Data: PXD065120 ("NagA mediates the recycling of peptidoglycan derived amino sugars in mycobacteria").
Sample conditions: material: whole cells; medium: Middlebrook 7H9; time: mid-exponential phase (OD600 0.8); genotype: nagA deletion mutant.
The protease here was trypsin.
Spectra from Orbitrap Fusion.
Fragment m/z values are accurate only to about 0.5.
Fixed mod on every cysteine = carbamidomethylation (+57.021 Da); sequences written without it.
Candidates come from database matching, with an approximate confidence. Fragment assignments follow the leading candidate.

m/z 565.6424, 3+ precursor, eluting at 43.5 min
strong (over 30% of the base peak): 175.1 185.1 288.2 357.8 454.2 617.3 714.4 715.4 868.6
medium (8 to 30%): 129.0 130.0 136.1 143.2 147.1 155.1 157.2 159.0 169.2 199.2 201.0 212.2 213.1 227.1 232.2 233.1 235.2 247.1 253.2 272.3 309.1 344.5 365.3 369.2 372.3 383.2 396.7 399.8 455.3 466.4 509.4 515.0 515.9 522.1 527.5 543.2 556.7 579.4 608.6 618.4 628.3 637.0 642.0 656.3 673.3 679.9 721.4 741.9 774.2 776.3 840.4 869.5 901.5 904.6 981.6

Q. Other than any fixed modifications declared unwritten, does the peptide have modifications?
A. None to report.

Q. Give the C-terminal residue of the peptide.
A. Arginine, written R.

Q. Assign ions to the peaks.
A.
175.1 → y1
383.2 → y3
454.2 → y4
617.3 → y5
714.4 → y6
357.8 → y6^2
642.0 → y12^2
741.9 → y14^2
213.1 → b2
721.4 → b8
868.6 → b9
981.6 → b10
185.1 → a2
136.1 → imm Y
455.3 → y4 iso1
618.4 → y5 iso1
715.4 → y6 iso1
869.5 → b9 iso1

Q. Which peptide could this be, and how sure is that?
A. VILSHGGGFLPYAAHR, probability 0.99

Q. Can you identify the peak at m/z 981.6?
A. m/z 981.6 is due to b10, that is, the first 10 residues (VILSHGGGFL), charge 1+.

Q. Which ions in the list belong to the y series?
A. y1, y3, y4, y5, y6, y12 and y14.